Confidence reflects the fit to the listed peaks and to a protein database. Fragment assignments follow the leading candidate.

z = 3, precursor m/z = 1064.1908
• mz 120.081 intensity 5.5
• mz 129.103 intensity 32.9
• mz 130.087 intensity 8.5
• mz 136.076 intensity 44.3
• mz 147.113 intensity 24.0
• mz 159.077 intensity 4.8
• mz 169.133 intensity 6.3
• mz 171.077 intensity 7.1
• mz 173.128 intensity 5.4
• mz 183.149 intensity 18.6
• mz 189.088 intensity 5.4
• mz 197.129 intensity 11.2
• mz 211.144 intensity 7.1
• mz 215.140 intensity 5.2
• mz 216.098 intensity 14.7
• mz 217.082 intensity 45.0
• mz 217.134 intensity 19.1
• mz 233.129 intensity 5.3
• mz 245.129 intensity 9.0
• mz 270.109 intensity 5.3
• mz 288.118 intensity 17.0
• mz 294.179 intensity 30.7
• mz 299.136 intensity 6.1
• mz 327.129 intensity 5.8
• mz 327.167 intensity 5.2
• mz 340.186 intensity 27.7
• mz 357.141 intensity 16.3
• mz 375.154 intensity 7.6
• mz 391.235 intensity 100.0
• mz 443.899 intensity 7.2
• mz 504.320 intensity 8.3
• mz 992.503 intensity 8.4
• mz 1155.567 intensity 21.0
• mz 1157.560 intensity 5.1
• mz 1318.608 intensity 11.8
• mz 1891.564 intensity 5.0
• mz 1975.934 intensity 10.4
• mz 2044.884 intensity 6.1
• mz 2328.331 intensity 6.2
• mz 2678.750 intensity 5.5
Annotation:
120.081	immonium F
129.103	y1-H2O
130.087	y1-NH3
136.076	immonium Y
147.113	y1
159.077	internal-AS
183.149	internal-PI-CO
189.088	a2
197.129	internal-TL-H2O
211.144	internal-PI
215.140	internal-TL
216.098	internal-SQ
217.082	b2
217.134	internal-PF-CO
245.129	internal-PF
270.109	b3-H2O
288.118	b3
294.179	y2
340.186	internal-PIE
357.141	b4-H2O
375.154	b4
391.235	y3
504.320	y4
992.503	y9
1155.567	y10
1318.608	y11
Candidate: TDASASQTNSEKPIEISLYYSDNATLPFK
Conf.: 0.90
Calculated mass: 3189.5354 Da
Explained intensity: 85%
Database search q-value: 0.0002

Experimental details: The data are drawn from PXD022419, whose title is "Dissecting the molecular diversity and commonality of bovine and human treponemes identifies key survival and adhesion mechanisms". Sample conditions: material: cell pellet. Digestion protease: trypsin. For these measurements the instrument was Q Exactive.